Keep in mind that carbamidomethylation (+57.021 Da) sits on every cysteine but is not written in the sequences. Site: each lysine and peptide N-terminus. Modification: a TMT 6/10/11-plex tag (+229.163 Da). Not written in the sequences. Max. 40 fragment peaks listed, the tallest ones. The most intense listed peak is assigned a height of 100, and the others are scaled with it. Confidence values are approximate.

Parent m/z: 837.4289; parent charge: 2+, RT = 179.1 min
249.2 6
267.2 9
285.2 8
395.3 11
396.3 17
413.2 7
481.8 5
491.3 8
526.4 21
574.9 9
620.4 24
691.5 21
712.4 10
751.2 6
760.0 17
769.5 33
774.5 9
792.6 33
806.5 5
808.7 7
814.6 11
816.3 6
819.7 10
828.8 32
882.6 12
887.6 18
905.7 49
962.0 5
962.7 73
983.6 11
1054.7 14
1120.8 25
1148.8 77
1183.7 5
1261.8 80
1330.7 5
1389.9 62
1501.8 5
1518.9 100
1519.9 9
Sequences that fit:
1) NFEATLGWLQEH [99%]
Modifications: only the fixed ones
Formula: C74[13C]4H113N18[15N]O22
Precursor mass error: +1.2 ppm
Share of listed intensity explained: 90%
Bond coverage: 11 of 11
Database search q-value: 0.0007
From protein: Leucine--tRNA ligase, cytoplasmic (LARS1, Q9P2J5)
Neutral mass: 1672.843 Da
Residues the ladder does not order: none
Fragment matches: 267.2 -> y2-H2O; 285.2 -> y2; 395.3 -> y3-H2O; 396.3 -> y3-NH3; 413.2 -> y3; 491.3 -> b2; 526.4 -> y4; 620.4 -> b3; 691.5 -> b4; 712.4 -> y5; 769.5 -> y6; 774.5 -> b5-H2O; 792.6 -> b5; 828.8 -> precursor-H2O++; 882.6 -> y7; 887.6 -> b6-H2O; 905.7 -> b6; 962.7 -> b7; 983.6 -> y8; 1054.7 -> y9; 1120.8 -> a8; 1148.8 -> b8; 1183.7 -> y10; 1261.8 -> b9; 1330.7 -> y11; 1389.9 -> b10; 1501.8 -> b11-NH3; 1518.9 -> b11; 1519.9 -> b11 isotope

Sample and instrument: In terms of species, the sample is from Homo sapiens. The sample: run type: fraction series; strain: Jurkat; material: cells; health: T-cell acute lymphoblastic leukemia cell line; time: 4 hours; tmt channels: vehicle (DMSO) x3, ALV1 1 µM, ALV2 1 µM; fraction: 15. Digestion of the proteins employed trypsin. Fragmentation by CID; spectra measured on Orbitrap Fusion Lumos. Fragment masses are of low resolution, good to about 0.5 m/z.